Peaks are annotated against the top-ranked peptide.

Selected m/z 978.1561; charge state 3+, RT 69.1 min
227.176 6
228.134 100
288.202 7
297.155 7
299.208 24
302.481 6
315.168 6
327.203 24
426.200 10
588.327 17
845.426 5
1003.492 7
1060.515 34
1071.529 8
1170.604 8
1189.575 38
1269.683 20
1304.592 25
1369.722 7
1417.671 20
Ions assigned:
- b3, 228.134
- y2, 288.202
- a4, 299.208
- b4, 327.203
- y4, 588.327
- y6, 845.426
- y8, 1003.492
- y9, 1060.515
- b11, 1071.529
- b12, 1170.604
- y10, 1189.575
- b13, 1269.683
- y11, 1304.592
- y12, 1417.671
Top hit: AGVVSEVSADRVVVM(ox)LDEGGTQEYHLR
Estimated probability: 99%
Mods: oxidation on M15 | Calculated monoisotopic mass: 2931.4396 Da | Share of listed intensity explained: 89% | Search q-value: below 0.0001 | Measured neutral mass: 2931.446 Da | Residues the ladder does not order: A1-V3, S5-R11, V14-M15, G20-T21, Q22-E23, Y24-H25, L26-R27

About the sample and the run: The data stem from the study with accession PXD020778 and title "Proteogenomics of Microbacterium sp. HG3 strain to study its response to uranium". Sample species: Microbacterium sp. Sample conditions: strain: HG3. The enzyme used for digestion was trypsin. Recorded on Q Exactive HF.